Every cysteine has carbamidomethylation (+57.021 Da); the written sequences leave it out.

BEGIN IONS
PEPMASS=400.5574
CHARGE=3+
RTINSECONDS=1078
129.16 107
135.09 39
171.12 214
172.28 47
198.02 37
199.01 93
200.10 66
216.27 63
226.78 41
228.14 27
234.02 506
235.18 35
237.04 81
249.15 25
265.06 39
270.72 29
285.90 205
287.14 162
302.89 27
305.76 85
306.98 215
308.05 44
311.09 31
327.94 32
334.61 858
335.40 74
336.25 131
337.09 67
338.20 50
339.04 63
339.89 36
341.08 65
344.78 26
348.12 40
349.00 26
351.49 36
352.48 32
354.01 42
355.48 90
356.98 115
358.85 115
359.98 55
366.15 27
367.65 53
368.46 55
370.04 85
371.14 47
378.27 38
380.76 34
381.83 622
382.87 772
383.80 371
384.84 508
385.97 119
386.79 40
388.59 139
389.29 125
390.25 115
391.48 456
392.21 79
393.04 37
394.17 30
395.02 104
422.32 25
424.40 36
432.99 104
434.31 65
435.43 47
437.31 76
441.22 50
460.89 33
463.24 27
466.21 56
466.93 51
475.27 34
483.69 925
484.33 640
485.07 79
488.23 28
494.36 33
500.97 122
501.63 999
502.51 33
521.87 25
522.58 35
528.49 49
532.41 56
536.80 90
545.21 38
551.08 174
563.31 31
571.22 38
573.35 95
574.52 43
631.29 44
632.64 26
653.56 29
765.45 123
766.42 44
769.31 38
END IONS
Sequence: VVHVPYRDSK
Reliability: near certain
Mods: none
Elemental formula: C54H86N16O15
Backbone bonds with an ion: 6 of 9
Protein match: Kinesin-like protein KIF21B (Kif21b, Q9QXL1)
Residues: 318-327
Neutral mass: 1198.650 Da
Stretches of unproven order: Y6-D8, S9-K10
Assigned peaks:
y2	234.02
y6	765.45
y7 2+	432.99
y8 2+	501.63
y9 2+	551.08
b2	199.01
b3	336.25
b5	532.41
b8 2+	483.69
y1-H2O	129.16
a2	171.12
y5 2+ or y8 3+	334.61
y6 iso1	766.42

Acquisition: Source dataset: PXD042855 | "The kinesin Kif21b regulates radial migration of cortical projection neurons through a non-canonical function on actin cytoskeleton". Sample species: Mus musculus. Sample details: material: brain cortex; time: embryonic day 18. Protease used: trypsin. The spectra come from Orbitrap Exploris 480, and fragmentation was by CID. Fragment tolerance: 0.5 m/z.